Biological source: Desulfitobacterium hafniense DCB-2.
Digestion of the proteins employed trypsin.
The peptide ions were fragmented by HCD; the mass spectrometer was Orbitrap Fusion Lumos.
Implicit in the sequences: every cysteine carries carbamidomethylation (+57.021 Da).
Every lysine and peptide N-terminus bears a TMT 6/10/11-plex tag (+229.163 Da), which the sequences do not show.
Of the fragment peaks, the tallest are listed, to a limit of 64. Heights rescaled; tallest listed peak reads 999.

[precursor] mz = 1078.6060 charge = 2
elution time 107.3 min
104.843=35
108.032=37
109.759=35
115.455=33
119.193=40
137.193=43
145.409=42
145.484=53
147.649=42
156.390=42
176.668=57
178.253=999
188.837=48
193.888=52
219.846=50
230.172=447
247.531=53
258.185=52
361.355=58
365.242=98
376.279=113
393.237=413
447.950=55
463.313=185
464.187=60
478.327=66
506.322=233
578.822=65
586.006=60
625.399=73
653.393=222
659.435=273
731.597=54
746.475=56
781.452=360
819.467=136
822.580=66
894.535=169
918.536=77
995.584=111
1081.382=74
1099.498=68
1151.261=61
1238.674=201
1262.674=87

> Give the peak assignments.
ion	m/z
whole tag	230.172
a1	365.242
y1	376.279
b1	393.237
y2	463.313
a2	478.327
b2	506.322
a3	625.399
b3	653.393
y4	659.435
b4	781.452
y5	819.467
b5	894.535
y6	918.536
b6	995.584
b9	1238.674
y10	1262.674

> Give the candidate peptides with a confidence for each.
- YLFQLTGGEVCPVSK (0.99)

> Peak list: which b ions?
b1, b2, b3, b4, b5, b6 and b9.

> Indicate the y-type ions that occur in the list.
y1, y2, y4, y5, y6 and y10.